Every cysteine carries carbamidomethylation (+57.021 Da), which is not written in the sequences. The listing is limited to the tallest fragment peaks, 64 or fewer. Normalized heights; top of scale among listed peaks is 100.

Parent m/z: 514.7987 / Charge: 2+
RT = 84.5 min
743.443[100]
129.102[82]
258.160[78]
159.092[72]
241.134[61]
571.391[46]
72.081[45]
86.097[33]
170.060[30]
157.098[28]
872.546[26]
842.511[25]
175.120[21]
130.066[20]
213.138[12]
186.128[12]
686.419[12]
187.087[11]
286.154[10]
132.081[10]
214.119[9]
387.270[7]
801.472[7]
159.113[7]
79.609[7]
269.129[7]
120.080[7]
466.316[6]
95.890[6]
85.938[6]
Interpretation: WVGDALVLR, 99%
Modified residues: none
Molecular formula: C48H77N13O12
Share of listed intensity explained: 70%
Order not fixed by the main ion series: A5-L6, V7-L8
Identified fragments: immonium V (72.081); immonium L/I (86.097); VG-CO internal (129.102); VG internal (157.098); immonium W (159.092); y1 (175.120); a2 (258.160); b2 (286.154); y3 (387.270); y5 (571.391); y6 (686.419); y7 (743.443); y8 (842.511)

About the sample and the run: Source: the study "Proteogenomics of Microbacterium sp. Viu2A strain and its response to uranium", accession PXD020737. Organism(s): Microbacterium sp. The sample: strain: Viu2A. Digest: trypsin. Measurements were performed with Q Exactive HF as the instrument.